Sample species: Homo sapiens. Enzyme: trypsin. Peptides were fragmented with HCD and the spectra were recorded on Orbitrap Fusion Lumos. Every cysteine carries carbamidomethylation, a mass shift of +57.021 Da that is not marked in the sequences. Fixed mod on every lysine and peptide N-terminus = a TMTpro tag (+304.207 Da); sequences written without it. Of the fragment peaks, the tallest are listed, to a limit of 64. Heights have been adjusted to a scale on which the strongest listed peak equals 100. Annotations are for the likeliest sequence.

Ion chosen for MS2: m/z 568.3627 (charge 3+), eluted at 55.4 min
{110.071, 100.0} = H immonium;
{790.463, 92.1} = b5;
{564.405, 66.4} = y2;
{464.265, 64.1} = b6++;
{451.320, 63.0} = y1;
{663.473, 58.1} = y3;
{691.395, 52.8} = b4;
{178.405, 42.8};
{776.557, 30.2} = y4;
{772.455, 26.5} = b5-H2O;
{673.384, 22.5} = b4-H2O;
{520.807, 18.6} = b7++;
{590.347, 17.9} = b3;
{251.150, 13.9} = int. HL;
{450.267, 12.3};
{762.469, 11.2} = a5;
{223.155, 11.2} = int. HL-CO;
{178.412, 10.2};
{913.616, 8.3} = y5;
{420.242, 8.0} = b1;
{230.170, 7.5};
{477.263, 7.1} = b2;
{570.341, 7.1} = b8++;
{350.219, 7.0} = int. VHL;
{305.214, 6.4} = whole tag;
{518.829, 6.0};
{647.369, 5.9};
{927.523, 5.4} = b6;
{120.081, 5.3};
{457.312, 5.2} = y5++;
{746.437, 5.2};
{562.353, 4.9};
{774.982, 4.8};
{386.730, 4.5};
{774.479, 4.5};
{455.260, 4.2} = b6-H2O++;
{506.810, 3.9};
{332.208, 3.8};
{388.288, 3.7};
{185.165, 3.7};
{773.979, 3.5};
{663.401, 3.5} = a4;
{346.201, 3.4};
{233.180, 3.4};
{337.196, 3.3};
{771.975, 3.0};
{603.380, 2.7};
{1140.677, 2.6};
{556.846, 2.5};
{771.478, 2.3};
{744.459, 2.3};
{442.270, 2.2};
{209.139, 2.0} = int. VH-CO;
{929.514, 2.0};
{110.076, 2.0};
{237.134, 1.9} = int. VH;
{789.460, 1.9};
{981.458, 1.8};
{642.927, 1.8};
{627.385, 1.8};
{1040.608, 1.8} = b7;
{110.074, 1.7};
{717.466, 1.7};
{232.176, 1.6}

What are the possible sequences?
DGLTVHLVIK (confidence 99%)

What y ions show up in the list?
y1, y2, y3, y4 and y5.